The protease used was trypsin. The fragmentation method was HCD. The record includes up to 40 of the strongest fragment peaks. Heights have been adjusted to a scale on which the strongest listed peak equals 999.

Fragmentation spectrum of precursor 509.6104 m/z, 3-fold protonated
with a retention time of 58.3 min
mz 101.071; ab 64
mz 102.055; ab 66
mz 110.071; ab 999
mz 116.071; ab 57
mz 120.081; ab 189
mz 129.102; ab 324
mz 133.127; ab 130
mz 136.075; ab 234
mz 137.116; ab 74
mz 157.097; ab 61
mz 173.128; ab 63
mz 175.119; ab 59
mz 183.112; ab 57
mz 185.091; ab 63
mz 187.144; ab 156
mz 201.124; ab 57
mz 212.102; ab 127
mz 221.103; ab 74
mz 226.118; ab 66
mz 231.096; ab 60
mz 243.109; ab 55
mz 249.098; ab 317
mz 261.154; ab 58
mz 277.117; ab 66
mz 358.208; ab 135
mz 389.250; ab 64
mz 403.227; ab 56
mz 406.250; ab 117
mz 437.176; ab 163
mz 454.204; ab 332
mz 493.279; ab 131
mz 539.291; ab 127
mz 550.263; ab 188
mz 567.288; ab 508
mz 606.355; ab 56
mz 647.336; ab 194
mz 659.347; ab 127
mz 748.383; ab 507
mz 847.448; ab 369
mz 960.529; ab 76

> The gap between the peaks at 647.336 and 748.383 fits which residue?
The gap amounts to 101.047; the matching residue is threonine (T) at residue mass 101.048.

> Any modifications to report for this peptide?
No modification to report.

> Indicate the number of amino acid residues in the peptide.
Number of residues: 14.

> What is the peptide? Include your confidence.
PNGANILVTEENKK [0.99]

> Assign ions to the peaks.
102.055 = imm(E), 129.102 = y1-H2O, 212.102 = b2, 243.109 = internal NGA, 389.250 = y3, 437.176 = b5-NH3, 454.204 = b5, 539.291 = a6, 550.263 = b6-NH3, 567.288 = b6, 647.336 = y5, 748.383 = y6, 847.448 = y7, 960.529 = y8

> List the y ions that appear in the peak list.
y3, y5, y6, y7 and y8.

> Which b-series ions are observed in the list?
b2, b5 and b6.

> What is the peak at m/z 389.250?
mz=389.250; ion=y3; description=the last 3 residues (NKK), charge 1+